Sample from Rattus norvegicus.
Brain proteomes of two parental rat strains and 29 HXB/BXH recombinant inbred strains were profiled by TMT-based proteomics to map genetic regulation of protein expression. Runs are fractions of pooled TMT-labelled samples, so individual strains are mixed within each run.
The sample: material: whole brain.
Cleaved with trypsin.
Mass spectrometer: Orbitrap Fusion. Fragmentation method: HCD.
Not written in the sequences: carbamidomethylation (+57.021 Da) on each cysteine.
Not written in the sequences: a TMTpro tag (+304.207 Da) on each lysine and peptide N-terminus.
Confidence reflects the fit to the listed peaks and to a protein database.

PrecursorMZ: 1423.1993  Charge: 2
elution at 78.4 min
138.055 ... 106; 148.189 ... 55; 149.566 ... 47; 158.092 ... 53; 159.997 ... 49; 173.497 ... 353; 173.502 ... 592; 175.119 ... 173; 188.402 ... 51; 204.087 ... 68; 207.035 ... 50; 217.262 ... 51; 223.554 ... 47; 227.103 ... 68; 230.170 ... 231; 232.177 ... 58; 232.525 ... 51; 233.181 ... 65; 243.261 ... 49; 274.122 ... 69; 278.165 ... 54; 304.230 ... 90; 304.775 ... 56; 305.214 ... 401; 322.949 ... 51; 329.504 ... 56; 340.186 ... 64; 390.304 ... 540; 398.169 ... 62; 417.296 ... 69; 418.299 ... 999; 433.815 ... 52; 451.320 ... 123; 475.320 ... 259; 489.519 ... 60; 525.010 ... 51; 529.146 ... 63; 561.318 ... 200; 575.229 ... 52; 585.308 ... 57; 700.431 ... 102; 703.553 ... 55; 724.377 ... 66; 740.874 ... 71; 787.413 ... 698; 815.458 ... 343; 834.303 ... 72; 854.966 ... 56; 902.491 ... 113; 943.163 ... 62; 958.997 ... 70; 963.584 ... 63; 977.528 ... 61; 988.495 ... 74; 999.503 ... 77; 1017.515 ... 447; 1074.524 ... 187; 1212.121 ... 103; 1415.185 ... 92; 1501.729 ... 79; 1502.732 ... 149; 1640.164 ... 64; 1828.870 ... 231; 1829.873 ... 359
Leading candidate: LGPQDSDPTEANLESAEPELCIR
Reliability: 99%
Not ruled out: nothing close
Molecular formula: C113[13C]7H194N30[15N]2O45S
Monoisotopic mass: 2844.3772 Da
Precursor mass error: +2.4 ppm
Explained intensity: 59%
Cleavages seen: 11 of 22
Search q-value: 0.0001
Measured neutral mass: 2844.384 Da
Order not fixed by the main ion series: P3-Q4, P8-E10, A11-E14, S15-E17, P18-E19, L20-I22
Ion assignments: [(175.119, "y1"), (561.318, "y4"), (787.413, "y6"), (1074.524, "y9"), (1501.729, "y13"), (1828.870, "y16"), (418.299, "b1"), (475.320, "b2"), (700.431, "b4"), (815.458, "b5"), (902.491, "b6"), (1017.515, "b7"), (158.092, "y1-NH3"), (999.503, "b7-H2O"), (390.304, "a1"), (227.103, "int(EP)"), (274.122, "int(LC)"), (340.186, "int(PEL)"), (398.169, "int(GPQD)"), (305.214, "intact tag"), (1829.873, "y16 M+1")]